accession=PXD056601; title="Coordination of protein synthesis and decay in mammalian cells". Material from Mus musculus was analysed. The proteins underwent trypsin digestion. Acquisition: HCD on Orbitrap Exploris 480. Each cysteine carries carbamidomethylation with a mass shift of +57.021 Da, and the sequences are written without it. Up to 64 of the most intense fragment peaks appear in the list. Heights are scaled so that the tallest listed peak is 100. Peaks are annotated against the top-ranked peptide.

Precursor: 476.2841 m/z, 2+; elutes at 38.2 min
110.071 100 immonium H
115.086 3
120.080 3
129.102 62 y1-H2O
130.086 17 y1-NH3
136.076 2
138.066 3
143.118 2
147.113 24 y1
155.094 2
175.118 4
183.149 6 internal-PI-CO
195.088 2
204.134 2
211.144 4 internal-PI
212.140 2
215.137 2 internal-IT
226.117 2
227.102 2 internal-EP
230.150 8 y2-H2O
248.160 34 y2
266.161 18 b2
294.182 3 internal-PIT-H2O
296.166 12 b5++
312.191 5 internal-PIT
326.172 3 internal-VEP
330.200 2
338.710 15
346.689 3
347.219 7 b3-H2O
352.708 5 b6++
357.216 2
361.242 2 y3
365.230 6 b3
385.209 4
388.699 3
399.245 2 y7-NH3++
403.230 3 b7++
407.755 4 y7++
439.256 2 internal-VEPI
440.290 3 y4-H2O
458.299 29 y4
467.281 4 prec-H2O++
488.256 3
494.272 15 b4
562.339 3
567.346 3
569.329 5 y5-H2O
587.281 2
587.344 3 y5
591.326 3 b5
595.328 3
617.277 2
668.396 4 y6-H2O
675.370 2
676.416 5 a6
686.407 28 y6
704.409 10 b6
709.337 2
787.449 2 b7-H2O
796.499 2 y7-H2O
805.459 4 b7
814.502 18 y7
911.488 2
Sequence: HKVEPITK
Reliability: very strong
Other possibilities: -
Mods: none
Chemical formula: C43H74N12O12
Monoisotopic mass: 950.5549 Da
Intensity explained: 85%
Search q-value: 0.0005
Measured neutral mass: 950.554 Da
Termini: one end was not made by the enzyme